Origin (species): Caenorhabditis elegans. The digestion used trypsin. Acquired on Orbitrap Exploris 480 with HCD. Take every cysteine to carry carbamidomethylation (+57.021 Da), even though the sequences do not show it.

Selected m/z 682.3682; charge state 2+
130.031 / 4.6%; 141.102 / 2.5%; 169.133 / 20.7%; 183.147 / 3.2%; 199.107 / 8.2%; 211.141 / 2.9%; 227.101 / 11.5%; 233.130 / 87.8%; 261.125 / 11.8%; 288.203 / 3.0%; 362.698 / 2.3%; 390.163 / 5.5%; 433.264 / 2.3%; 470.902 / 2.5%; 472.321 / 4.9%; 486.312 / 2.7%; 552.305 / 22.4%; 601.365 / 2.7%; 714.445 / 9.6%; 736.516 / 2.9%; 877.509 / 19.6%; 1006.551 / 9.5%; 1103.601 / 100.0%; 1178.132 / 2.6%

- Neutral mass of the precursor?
  Mass (neutral) 1362.722 Da, computed as (m/z − 1.00728) × 2.

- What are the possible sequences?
  M[+15.9949]IPEYLEAILR, 99%

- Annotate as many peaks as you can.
  1103.60  y9
233.13  a2
552.31  y9²⁺
877.51  y7
261.13  b2
227.10  internal PE
714.45  y6
1006.55  y8
199.11  internal PE-CO
390.16  internal PEY
472.32  y4
183.15  internal IP-CO
288.20  y2
211.14  internal IP
601.37  y5

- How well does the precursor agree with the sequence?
  The error is +0.1 ppm relative to the theoretical m/z of 682.3681.